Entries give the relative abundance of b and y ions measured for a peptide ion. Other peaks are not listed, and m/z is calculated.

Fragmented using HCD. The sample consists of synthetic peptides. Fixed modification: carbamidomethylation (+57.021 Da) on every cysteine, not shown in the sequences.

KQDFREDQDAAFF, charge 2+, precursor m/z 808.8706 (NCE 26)
166.086 : 4 <y1>
257.161 : 2 <b2>
313.155 : 23 <y2>
372.188 : 6 <b3>
384.192 : 1 <y3>
455.229 : 1 <y4>
524.246 : 1 <b8++>
581.760 : 14 <b9++>
617.278 : 29 <b10++>
652.797 : 100 <b11++>
698.314 : 2 <y6>
726.331 : 83 <b12++>
804.400 : 1 <b6>
919.427 : 7 <b7>
1047.485 : 2 <b8>
1162.512 : 4 <b9>
1233.549 : 4 <b10>
1245.553 : 3 <y10>
1304.587 : 11 <b11>
1360.580 : 2 <y11>

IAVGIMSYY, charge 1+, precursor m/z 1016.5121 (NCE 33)
182.081 : 4 <y1>
185.128 : 23 <b2>
284.197 : 22 <b3>
341.218 : 100 <b4>
345.145 : 27 <y2>
432.177 : 6 <y3>
454.302 : 26 <b5>
563.217 : 6 <y4>
585.343 : 4 <b6>
672.375 : 3 <b7>
832.391 : 1 <y7>

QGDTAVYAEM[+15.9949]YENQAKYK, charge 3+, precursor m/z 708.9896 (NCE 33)
147.113 : 52 <y1>
186.087 : 13 <b2>
301.114 : 13 <b3>
310.176 : 93 <y2>
402.162 : 4 <b4>
438.271 : 38 <y3>
473.199 : 13 <b5>
509.308 : 44 <y4>
522.261 : 13 <y8++>
572.267 : 14 <b6>
595.779 : 32 <y9++>
637.367 : 14 <y5>
660.300 : 32 <y10++>
695.819 : 58 <y11++>
735.331 : 7 <b7>
751.410 : 66 <y6>
777.351 : 100 <y12++>
826.885 : 51 <y13++>
862.403 : 28 <y14++>
880.452 : 72 <y7>
1043.516 : 87 <y8>
1190.551 : 31 <y9>
1319.594 : 20 <y10>
1390.631 : 15 <y11>

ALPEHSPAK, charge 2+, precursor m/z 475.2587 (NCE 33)
147.113 : 17 <y1>
185.128 : 9 <b2>
218.150 : 2 <y2>
315.203 : 16 <y3>
383.198 : 100 <y7++>
402.235 : 15 <y4>
539.294 : 22 <y5>
668.336 : 14 <y6>
765.389 : 68 <y7>

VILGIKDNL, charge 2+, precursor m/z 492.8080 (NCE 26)
132.102 : 2 <y1>
213.160 : 46 <b2>
326.244 : 4 <b3>
383.265 : 3 <b4>
386.732 : 7 <y7++>
443.274 : 2 <y8++>
489.267 : 9 <y4>
602.351 : 5 <y5>
659.372 : 39 <y6>
772.456 : 100 <y7>
853.514 : 4 <b8>
885.540 : 5 <y8>

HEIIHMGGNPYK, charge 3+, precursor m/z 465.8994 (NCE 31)
147.113 : 14 <y1>
267.109 : 12 <b2>
310.176 : 4 <y2>
315.672 : 26 <b5++>
380.193 : 15 <b3>
381.192 : 5 <b6++>
407.229 : 13 <y3>
409.703 : 4 <b7++>
438.213 : 11 <b8++>
452.211 : 8 <y8++>
493.277 : 31 <b4>
495.235 : 100 <b9++>
508.753 : 2 <y9++>
521.272 : 3 <y4>
543.761 : 8 <b10++>
565.295 : 2 <y10++>
578.293 : 2 <y5>
629.816 : 3 <y11++>
630.336 : 12 <b5>
635.315 : 27 <y6>
761.376 : 2 <b6>
766.355 : 21 <y7>
903.414 : 3 <y8>
989.462 : 6 <b9>

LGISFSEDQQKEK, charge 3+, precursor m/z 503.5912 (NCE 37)
147.113 : 19 <y1>
171.113 : 51 <b2>
276.155 : 19 <y2>
284.197 : 4 <b3>
371.229 : 2 <b4>
388.201 : 7 <y6++>
404.250 : 33 <y3>
452.722 : 5 <y7++>
496.238 : 40 <y8++>
532.309 : 16 <y4>
569.772 : 25 <y9++>
613.288 : 35 <y10++>
660.367 : 26 <y5>
669.830 : 2 <y11++>
698.341 : 9 <y12++>
775.394 : 42 <y6>
904.437 : 32 <y7>
991.469 : 100 <y8>
1138.537 : 16 <y9>
1225.570 : 28 <y10>